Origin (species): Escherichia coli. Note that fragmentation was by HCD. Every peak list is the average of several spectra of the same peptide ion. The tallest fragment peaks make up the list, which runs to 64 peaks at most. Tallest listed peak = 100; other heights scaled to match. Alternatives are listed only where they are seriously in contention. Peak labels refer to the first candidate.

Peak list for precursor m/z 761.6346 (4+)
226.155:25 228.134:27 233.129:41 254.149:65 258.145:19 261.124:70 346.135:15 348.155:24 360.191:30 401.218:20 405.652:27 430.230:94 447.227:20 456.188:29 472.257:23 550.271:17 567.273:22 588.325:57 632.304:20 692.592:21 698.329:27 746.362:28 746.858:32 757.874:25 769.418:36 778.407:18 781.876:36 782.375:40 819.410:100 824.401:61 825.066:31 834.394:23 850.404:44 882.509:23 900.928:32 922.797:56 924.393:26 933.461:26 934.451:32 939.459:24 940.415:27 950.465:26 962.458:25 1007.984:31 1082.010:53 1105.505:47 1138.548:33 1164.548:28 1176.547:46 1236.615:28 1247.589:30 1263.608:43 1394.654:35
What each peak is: [(447.227, "y5+"), (819.410, "y9+"), (934.451, "y10+ +D"), (746.362, "y14++"), (781.876, "y15++ +A"), (850.404, "y16++ +H"), (567.273, "y16+++"), (900.928, "y17++ +T"), (950.465, "y18++ +V"), (1007.984, "y19++ +D"), (824.401, "y23+++"), (939.459, "y27+++"), (769.418, "b8+"), (882.509, "b9+ +I"), (1263.608, "b23++"), (346.135, "internal SGNS"), (746.858, "y14++ iso1"), (782.375, "y15++ iso1")]
Best hit: KVSGNSPVIFDVTHALQC[Carbamidomethyl]RDPFGAASGGR
Confidence: 99%
Other contenders: none
PTMs: carbamidomethylation on C18
Residues the ladder does not order: K1-V2, S3-S6, P7-V8, L16-R19, P21-G23, A25-R29